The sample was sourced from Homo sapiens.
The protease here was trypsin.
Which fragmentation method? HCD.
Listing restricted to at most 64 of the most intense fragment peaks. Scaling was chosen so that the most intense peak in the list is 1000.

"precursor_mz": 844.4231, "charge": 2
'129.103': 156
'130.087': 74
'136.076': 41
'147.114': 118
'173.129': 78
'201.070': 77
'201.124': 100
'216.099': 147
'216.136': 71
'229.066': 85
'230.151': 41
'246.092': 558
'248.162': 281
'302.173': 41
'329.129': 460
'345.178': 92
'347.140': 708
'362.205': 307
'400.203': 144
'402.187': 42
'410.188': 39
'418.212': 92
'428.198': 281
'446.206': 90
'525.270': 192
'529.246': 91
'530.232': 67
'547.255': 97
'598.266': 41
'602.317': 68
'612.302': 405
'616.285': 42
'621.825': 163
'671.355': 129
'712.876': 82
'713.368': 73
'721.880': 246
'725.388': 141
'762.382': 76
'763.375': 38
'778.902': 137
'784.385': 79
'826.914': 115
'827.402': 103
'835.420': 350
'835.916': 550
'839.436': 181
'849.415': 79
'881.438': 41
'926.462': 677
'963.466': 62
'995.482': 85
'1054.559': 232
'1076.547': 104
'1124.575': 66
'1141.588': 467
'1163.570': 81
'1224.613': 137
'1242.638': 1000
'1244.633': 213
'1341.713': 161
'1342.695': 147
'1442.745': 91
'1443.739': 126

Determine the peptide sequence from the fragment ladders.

The 2+ precursor at m/z 844.4231 corresponds to a neutral mass of 1686.832 Da.

y ions, from the C-terminus, starting at water plus a proton (19.018):
y1 147.114: +128.096 = K
y2 248.162: +101.048 = T
y3 362.205: +114.043 = N
y4 525.270: +163.065 = Y
y5 612.302: +87.032 = S
y6 725.388: +113.086 = L/I
y7 839.436: +114.048 = N
y8 926.462: +87.026 = S
y9 1054.559: +128.097 = K
y10 1141.588: +87.029 = S
y11 1242.638: +101.050 = T
y12 1341.713: +99.075 = V
y13 1442.745: +101.032 = T
Interval from the last y ion to the full peptide (MH+): 245.09 = a mass that would fit M + N

b series, read from the N-terminus, beginning at a proton (1.007):
b2 246.092: +245.085 = a mass that would fit M + N
b3 347.140: +101.048 = T
b4 446.206: +99.066 = V
b5 547.255: +101.049 = T
b7 762.382: +215.127 = a mass that would fit K + S
b8 849.415: +87.033 = S
b9 963.466: +114.051 = N
b10 1076.547: +113.081 = L/I
b11 1163.570: +87.023 = S

Together the steps give [gap 245.085]TVTSKSNLSYNTK, with each open stretch written as its mass. Each L may be isoleucine.

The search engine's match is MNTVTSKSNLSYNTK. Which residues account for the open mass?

MN weighs 245.083, for the gap of 245.085.
Total: 1686.825 Da calculated, 1686.832 Da from the precursor.

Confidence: 99%
What each peak is: 147.11 y1, 248.16 y2, 362.21 y3, 525.27 y4, 612.30 y5, 725.39 y6, 839.44 y7, 926.46 y8, 1054.56 y9, 1141.59 y10, 1242.64 y11, 621.83 y11^2, 1341.71 y12, 671.36 y12^2, 1442.75 y13, 721.88 y13^2, 778.90 y14^2, 246.09 b2, 347.14 b3, 446.21 b4, 547.26 b5, 762.38 b7, 849.42 b8, 963.47 b9, 1076.55 b10, 1163.57 b11, 129.10 y1-H2O, 130.09 y1-NH3, 230.15 y2-H2O, 345.18 y3-NH3, 1124.58 y10-NH3, 1224.61 y11-H2O, 712.88 y13-H2O^2, 713.37 y13-NH3^2, 229.07 b2-NH3, 329.13 b3-H2O, 428.20 b4-H2O, 529.25 b5-H2O, 530.23 b5-NH3, 616.29 b6-H2O, 418.21 a4, 835.42 precursor-H2O^2, 835.92 precursor-NH3^2, 173.13 internal TV-CO, 201.12 internal TV, 216.10 internal NT, 216.14 internal SK, 302.17 internal TVT, 136.08 imm Y, 1443.74 y13 isotope